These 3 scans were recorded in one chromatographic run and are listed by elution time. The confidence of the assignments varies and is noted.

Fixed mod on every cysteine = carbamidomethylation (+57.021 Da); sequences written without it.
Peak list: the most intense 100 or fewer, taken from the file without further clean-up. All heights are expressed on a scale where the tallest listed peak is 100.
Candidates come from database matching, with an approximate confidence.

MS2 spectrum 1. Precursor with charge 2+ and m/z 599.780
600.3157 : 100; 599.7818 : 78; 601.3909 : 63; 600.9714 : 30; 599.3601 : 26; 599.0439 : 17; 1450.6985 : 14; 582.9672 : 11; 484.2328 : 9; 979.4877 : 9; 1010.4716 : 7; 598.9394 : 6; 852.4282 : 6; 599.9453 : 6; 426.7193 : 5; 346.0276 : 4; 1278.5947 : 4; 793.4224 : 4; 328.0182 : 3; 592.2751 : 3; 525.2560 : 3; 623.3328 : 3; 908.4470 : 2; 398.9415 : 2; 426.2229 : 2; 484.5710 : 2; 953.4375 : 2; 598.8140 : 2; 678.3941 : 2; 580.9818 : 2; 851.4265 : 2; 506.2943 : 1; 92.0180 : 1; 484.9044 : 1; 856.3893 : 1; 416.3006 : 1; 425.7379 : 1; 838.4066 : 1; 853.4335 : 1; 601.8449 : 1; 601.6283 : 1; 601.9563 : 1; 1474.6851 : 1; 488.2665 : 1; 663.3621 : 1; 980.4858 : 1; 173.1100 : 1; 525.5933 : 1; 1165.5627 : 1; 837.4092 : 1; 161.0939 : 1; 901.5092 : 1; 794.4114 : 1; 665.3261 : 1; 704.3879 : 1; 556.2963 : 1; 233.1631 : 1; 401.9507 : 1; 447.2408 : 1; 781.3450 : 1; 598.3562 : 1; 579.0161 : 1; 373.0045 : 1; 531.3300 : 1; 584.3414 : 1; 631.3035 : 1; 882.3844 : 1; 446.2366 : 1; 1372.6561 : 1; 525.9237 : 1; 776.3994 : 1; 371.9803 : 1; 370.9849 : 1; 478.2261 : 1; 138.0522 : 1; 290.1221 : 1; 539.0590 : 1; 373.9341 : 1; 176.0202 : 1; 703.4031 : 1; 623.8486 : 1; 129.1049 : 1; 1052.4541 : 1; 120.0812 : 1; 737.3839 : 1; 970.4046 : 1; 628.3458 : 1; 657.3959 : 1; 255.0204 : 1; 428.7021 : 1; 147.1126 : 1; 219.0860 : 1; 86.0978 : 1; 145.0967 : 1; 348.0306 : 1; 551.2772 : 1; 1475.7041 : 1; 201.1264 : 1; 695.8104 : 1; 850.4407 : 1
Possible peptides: {"STGCDFDLRK": 0.65, "STGCDFDIRK": 0.25}
The I/L forms fit the peaks equally well.
Precursor neutral mass: 1197.545 Da
Assignments (top candidate):
599.78  prec++
1010.47  y8
793.42  y6
953.44  y7
678.39  y5
416.30  y3
161.09  a2
531.33  y4
776.40  y6-NH3
1052.45  b9
120.08  immonium F
147.11  y1
86.10  immonium L/I

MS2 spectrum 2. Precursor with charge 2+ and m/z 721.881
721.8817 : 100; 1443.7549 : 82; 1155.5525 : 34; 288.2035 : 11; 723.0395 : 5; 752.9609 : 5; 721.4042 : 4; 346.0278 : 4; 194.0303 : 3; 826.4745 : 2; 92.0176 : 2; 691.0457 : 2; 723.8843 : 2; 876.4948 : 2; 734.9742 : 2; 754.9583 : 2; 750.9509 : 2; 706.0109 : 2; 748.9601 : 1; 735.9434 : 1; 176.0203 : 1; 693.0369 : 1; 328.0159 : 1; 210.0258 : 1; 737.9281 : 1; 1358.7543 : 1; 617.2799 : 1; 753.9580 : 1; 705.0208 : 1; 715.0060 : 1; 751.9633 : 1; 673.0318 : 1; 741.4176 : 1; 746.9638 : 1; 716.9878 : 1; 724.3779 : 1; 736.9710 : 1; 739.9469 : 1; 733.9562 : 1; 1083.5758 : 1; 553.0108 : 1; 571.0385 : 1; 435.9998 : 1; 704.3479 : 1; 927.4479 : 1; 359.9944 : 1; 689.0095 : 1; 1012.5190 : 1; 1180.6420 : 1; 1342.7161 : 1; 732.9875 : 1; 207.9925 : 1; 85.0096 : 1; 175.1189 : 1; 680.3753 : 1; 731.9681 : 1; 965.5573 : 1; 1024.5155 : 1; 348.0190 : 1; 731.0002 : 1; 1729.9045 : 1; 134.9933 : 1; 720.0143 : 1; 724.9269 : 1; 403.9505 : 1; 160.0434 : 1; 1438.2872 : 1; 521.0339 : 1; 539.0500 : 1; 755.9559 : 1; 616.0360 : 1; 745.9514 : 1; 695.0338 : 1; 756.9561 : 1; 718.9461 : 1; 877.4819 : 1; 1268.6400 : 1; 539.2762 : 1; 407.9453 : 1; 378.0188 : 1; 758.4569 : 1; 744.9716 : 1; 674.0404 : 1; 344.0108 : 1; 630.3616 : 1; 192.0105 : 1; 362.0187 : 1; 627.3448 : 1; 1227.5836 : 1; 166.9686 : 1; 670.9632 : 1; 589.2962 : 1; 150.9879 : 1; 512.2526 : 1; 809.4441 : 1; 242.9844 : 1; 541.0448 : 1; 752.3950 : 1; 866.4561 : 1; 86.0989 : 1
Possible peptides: {"MNSQRPVNLDLR": 0.60}
Precursor neutral mass: 1441.747 Da
Assignments:
721.88  prec++
1155.55  b10
288.20  y2
826.47  y7
617.28  b5
927.45  b8
1180.64  y10-NH3
175.12  y1
965.56  y8-NH3
1268.64  b11
630.36  y5
512.25  b9-NH3++
809.44  y7-NH3
86.10  immonium L/I

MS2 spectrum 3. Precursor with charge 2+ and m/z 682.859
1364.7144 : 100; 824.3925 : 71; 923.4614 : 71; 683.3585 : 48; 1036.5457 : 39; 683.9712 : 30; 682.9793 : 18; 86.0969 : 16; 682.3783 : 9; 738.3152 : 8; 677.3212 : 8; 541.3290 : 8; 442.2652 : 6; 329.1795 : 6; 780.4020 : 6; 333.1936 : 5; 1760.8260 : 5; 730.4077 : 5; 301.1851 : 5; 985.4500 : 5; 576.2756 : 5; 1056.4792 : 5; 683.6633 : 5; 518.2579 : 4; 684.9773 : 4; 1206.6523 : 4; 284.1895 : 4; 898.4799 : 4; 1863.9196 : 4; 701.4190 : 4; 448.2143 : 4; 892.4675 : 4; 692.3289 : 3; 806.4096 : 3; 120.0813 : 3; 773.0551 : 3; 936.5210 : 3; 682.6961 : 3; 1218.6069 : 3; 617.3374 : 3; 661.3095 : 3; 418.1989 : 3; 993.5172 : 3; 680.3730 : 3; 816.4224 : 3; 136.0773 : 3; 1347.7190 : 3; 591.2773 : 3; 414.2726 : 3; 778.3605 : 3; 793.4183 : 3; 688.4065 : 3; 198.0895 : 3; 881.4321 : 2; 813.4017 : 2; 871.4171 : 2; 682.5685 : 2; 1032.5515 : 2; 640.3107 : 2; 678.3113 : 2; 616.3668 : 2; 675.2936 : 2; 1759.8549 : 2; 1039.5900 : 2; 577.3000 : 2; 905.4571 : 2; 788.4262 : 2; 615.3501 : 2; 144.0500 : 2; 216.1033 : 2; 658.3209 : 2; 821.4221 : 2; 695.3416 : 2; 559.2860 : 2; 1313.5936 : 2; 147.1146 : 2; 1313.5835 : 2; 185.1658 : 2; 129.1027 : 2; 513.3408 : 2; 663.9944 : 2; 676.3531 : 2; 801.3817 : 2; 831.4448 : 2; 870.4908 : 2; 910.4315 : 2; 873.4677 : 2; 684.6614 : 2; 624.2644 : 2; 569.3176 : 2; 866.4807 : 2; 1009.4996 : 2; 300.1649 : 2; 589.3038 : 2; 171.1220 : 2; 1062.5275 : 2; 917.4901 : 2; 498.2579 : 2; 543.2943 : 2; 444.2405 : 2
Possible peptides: {"ASGLLVFTQDWK": 0.90}
Calculated monoisotopic mass: 1363.7136 Da; Precursor neutral mass: 1363.703 Da
Assignments:
1364.71  prec
824.39  y6
923.46  y7
1036.55  y8
86.10  immonium L/I
677.32  y5
541.33  b6
442.27  b5
329.18  b4
333.19  y2
301.19  a4
576.28  y4
1206.65  y10
448.21  y3
120.08  immonium F
1218.61  b11
414.27  a5
688.41  b7
198.09  b3-H2O
1032.55  b10
905.46  y7-H2O
147.11  y1
129.10  y1-H2O
513.34  a6
917.49  b9

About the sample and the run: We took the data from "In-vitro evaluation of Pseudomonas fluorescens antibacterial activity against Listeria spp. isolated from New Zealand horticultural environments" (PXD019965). The sample was prepared from Pseudomonas fluorescens. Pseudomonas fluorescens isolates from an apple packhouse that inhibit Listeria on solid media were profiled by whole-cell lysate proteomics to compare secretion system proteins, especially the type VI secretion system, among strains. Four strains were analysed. Cultures grown 24 h in BHI broth, pelleted; whole-cell lysates urea-denatured, cysteines alkylated with iodoacetamide, trypsin digested; nanoLC-MS/MS on TripleTOF 6600 with information-dependent acquisition, ProteinPilot search against UniProt P. fluorescens. Recorded for this sample: material: cells; medium: BHI broth; time: 24 h growth; extract: whole-cell lysate, tryptic digest. Protease used: trypsin. Spectrometer: TripleTOF 6600.